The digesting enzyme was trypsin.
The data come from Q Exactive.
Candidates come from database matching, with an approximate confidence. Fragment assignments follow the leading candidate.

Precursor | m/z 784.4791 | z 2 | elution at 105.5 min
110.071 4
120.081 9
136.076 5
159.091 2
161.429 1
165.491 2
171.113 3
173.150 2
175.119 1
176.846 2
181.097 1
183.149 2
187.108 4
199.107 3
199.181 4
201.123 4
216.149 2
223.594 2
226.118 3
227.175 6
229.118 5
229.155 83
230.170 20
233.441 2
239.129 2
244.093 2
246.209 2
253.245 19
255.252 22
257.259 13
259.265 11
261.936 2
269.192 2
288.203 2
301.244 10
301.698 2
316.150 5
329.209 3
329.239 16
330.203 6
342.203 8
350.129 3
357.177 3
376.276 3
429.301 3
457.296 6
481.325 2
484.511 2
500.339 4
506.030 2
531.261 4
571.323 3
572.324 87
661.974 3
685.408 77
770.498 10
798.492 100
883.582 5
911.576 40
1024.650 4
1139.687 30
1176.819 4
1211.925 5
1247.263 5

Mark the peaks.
{"b5": 798.492, "b3": 572.324, "y2": 229.155, "b4": 685.408, "b6": 911.576, "b8": 1139.687, "intact tag": 230.170, "b1": 329.239, "a5": 770.498, "a1": 301.244, "internal-DLL": 342.203, "internal-LL": 227.175, "y3": 330.203, "b2": 457.296, "a6": 883.582, "internal-DVT": 316.150, "internal-DL": 229.118, "internal-VT": 201.123, "internal-LL-28": 199.181, "internal-QDL": 357.177, "a2": 429.301, "internal-TP-28": 171.113, "internal-TP": 199.107, "internal-QD": 244.093, "internal-TP-18": 181.097}

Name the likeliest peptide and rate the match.
[TMT6plex]-VQDLLLLDVTPL [near certain, 99%]

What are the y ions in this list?
y2 and y3.

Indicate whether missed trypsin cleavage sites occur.
Missed cleavages: none.

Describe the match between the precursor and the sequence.
The calculated m/z comes out at 784.4791, for an error of +0.1 ppm.